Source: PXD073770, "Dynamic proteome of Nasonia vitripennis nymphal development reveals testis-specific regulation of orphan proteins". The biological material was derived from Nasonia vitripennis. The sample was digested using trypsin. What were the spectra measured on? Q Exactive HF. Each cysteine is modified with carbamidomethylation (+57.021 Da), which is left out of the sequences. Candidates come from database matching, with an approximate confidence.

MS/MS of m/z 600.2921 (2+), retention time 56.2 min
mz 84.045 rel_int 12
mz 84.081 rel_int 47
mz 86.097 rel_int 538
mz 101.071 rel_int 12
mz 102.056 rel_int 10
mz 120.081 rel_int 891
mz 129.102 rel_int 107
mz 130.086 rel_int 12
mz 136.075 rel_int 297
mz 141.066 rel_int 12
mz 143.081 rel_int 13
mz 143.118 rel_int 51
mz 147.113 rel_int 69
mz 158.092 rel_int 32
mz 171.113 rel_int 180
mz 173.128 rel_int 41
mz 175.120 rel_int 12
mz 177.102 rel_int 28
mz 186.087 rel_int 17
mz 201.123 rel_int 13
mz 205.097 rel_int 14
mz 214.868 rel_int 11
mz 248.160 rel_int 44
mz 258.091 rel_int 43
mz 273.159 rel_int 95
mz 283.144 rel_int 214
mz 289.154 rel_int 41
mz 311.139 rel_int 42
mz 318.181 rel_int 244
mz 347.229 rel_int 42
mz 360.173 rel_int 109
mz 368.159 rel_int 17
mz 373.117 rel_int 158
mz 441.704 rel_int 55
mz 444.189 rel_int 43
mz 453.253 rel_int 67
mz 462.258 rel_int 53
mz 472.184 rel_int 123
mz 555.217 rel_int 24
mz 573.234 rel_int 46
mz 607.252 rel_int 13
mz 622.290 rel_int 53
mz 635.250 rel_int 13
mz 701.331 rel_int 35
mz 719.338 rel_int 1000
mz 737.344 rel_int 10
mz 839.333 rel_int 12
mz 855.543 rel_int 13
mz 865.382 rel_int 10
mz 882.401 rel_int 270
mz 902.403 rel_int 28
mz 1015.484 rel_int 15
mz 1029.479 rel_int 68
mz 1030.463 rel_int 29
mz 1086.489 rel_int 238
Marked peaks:
  84.081 imm K-NH3
  86.097 imm L/I
  120.081 imm F
  129.102 y1-H2O
  130.086 y1-NH3
  136.075 imm Y
  143.118 a2
  147.113 y1
  171.113 b2
  173.128 internal VT-CO
  177.102 internal GF-CO
  201.123 internal VT
  205.097 internal GF
  248.160 y2
  258.091 internal PC
  283.144 internal FY-CO
  311.139 internal FY
  318.181 b3
  347.229 y3
  360.173 y6^2
  368.159 internal GFY
  373.117 internal PCD
  441.704 y7^2
  462.258 y4
  472.184 internal PCDV
  573.234 internal PCDVT
  622.290 y5
  701.331 y6-H2O
  719.338 y6
  865.382 y7-NH3
  882.401 y7
  1029.479 y8
  1086.489 y9
Likeliest peptide: IGFYPCDVTK - 0.99
Chemical formula: C55H82N12O16S
Intensity explained: 91%
Backbone bonds with an ion: 9 of 9